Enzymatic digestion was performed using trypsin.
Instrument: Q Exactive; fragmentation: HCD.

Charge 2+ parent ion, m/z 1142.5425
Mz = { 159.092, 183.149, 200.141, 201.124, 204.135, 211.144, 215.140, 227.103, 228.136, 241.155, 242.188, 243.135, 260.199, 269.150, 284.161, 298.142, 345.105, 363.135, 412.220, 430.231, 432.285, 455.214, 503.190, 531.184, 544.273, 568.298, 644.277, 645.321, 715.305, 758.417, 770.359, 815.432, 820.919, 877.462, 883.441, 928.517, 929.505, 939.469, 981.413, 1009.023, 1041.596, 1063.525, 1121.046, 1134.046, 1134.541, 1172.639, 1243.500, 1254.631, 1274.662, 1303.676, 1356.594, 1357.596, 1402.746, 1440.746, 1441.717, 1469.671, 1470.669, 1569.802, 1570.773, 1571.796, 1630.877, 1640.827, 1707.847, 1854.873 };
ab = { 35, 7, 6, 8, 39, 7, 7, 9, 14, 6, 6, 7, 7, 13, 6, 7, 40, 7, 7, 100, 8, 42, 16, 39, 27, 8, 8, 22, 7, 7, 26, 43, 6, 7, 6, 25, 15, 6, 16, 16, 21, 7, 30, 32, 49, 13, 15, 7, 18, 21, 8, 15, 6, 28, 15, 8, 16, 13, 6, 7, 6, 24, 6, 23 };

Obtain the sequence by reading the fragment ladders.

Precursor m/z = 1142.5425, charge = 2+, neutral mass = 2283.070 Da.

y series read C-terminus first; origin at water plus a proton (19.018):
y2 204.135: +185.117 = a gap that could be G + K
y4 430.231: +226.096 = a gap that could be E + P
y5 544.273: +114.042 = N
y6 645.321: +101.048 = T
y7 758.417: +113.096 = L/I
y8 815.432: +57.015 = G
y9 928.517: +113.085 = L/I
y10 1041.596: +113.079 = L/I
y11 1172.639: +131.043 = M
y12 1303.676: +131.037 = M
y13 1440.746: +137.070 = H
y14 1569.802: +129.056 = E
y15 1640.827: +71.025 = A
MH+ minus the last y ion: 643.25 = an open gap

Reading from the N-terminal end, the b series starts at a proton (1.007):
b 345.105: +344.098 = an open gap
b 531.184: +186.079 = W
b 644.277: +113.093 = L/I
b 715.305: +71.028 = A
b 981.413: +266.108 = a gap that could be E + H
b 1243.500: +262.087 = a gap that could be D + F, or M + M
b 1356.594: +113.094 = L/I
b 1469.671: +113.077 = L/I
b 1854.873: +385.202 = an open gap

These steps get as far as [344.098]WLAEHMMLLGLTN[226.096][185.117], leaving the gaps open. L stands for leucine or isoleucine, which have the same mass.

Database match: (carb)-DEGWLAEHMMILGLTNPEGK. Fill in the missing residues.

The gap of 344.098 is (carb)-DEG, calculated 344.097.
The gap of 226.096 is PE, calculated 226.095.
The gap of 185.117 is GK, calculated 185.116.
Calculated mass 2283.066 Da; observed 2283.070 Da.

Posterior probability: 85%
Annotation:
430.231 → y4
1134.541 → parent-NH3 2+ iso1
815.432 → y8
345.105 → b3
204.135 → y2
531.184 → b4
159.092 → imm. W
1134.046 → parent-NH3 2+
1440.746 → y13
544.273 → y5
928.517 → y9
1640.827 → y15
1854.873 → b16
645.321 → y6
1041.596 → y10
1303.676 → y12
503.190 → a4
981.413 → b8
1243.500 → b10
1569.802 → y14
1172.639 → y11
227.103 → internal PE
1356.594 → b11
1469.671 → b12
644.277 → b5
758.417 → y7
215.140 → internal LT
715.305 → b6
877.462 → y16 2+
412.220 → y4-H2O
1063.525 → y19 2+
820.919 → y15 2+